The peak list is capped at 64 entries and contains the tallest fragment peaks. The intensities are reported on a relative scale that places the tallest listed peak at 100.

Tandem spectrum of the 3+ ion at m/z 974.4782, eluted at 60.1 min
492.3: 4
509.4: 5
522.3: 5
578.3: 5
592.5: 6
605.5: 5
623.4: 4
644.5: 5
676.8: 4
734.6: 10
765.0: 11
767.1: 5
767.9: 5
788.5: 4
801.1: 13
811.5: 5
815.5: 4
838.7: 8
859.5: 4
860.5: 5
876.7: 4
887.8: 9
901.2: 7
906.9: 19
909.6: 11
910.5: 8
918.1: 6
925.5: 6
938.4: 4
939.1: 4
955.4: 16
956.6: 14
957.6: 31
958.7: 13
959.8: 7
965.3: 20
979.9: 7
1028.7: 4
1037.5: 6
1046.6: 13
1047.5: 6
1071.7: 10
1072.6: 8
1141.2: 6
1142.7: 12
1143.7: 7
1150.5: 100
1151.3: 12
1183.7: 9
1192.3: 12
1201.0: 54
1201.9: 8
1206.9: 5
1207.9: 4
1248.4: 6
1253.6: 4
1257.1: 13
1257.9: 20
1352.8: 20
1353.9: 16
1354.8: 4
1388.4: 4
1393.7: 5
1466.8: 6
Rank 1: GFGFITPEDGKEDVFVHHSAIEGTGFK 90%
Modified residues: none
Formula: C134H193N33O41
Calculated monoisotopic mass: 2920.4032 Da
Bond coverage: 11 of 26
Order not fixed by the main ion series: G1-F2, G3-F4, P7-D13, V14-V16, S19-I21, G23-F26
Assigned peaks: y5 at 509.4; y9 at 909.6; y10 at 1046.6; y11 at 1183.7; y11^2 at 592.5; y14^2 at 765.0; y21^2 at 1150.5; y22^2 at 1201.0; y22^3 at 801.1; y23^2 at 1257.1; y25^3 at 906.9; b5 at 522.3; b6 at 623.4; b13 at 1393.7; b17^2 at 938.4; b21^2 at 1142.7; b26^2 at 1388.4; y5-17 at 492.3; b6-18 at 605.5; y10 M+1 at 1047.5

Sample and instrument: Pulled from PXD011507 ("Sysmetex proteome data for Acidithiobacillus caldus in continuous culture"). This sample is of Acidithiobacillus caldus origin. Conditions of this sample: strain: DSM 8584; genome: GCF_000175575.2; setting: axenic continuous culture, 38 °C; medium: Mackintosh basal salt medium with 5 mM potassium tetrathionate, pH 2.0. Protein cleavage by trypsin. Precursors were fragmented using CID; instrument: LTQ Orbitrap Elite. Fragment m/z values are accurate only to about 0.5.